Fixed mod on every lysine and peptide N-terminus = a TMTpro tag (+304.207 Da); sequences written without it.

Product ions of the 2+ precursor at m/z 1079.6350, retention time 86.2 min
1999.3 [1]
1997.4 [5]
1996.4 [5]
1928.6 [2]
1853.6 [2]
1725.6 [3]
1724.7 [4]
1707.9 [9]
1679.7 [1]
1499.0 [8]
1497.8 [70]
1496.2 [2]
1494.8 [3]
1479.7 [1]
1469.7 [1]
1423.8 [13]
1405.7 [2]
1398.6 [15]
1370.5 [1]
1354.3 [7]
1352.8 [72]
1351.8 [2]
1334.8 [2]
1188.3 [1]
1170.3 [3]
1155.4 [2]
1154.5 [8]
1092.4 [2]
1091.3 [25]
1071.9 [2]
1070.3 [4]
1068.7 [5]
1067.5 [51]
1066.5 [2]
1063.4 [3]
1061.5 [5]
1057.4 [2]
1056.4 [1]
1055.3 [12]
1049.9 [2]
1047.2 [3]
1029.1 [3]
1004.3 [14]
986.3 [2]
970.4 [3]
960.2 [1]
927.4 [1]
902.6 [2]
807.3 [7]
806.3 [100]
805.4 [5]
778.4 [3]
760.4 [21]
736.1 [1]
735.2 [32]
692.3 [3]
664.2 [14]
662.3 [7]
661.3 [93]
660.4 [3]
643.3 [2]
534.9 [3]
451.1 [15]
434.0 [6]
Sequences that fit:
- ETEAAPTSPPIVPLK, 99%
Chemical formula: C86[13C]14H166N18[15N]4O29; Monoisotopic mass: 2157.2542 Da; Precursor error: +0.6 ppm; Matched intensity: 88%; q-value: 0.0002; From protein: KAT8 regulatory NSL complex subunit 1 (KANSL1, Q7Z3B3); Residues: 1075-1089; Taxon: Homo sapiens; Stretches of unproven order: T2-E3, P6-T7, P10-I11, P13-L14
Peak identities: {"y1": 451.1, "y3": 661.3, "y4": 760.4, "y6": 970.4, "y7": 1067.5, "y8": 1154.5, "y10": 1352.8, "y11": 1423.8, "y12": 1494.8, "y14": 1724.7, "b1": 434.0, "b3": 664.2, "b4": 735.2, "b5": 806.3, "b7": 1004.3, "b8": 1091.3, "b11": 1398.6, "b12": 1497.8, "y3-H2O": 643.3, "y10-H2O": 1334.8, "y11-H2O": 1405.7, "b7-H2O": 986.3, "b9-H2O": 1170.3, "b12-H2O": 1479.7, "a5": 778.4, "a8": 1063.4, "b14 or y14-NH3": 1707.9, "precursor-H2O++": 1070.3, "y3 isotope": 662.3, "b4 isotope": 736.1, "b5 isotope": 807.3, "y7 isotope": 1068.7, "b8 isotope": 1092.4, "y8 isotope": 1155.4, "b12 isotope": 1499.0, "y14 isotope": 1725.6}

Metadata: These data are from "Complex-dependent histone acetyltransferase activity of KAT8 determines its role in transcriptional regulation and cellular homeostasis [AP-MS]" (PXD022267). Species: Homo sapiens. The study examines how the acetyltransferase KAT8 acts within the NSL and MSL complexes in human cells. For this interactome part, FLAG-tagged NSL complex members (KANSL2, KANSL3, KAT8) were immunoprecipitated from THP-1 cells and compared with parental THP-1 cells, four replicates each, multiplexed with TMTpro. Anti-FLAG M2 immunoprecipitation from THP-1 lysates, on-bead LysC/trypsin digestion, TMTpro 16-plex labelling, high-pH reversed-phase fractionation into superfractions; nanoAcquity UPLC, 50 cm EasySpray column, Orbitrap Fusion Lumos SPS-MS3. Conditions of this sample: strain: THP-1; material: cells, anti-FLAG immunoprecipitate; treatment: anti-FLAG pull-down; mixed bait: parental, FLAG-KANSL2, FLAG-KANSL3, FLAG-KAT8. Peptides were generated by digestion with trypsin. Recorded with CID fragmentation (instrument: Orbitrap Fusion Lumos). Low-resolution MS/MS; allow 0.5 m/z on fragment masses.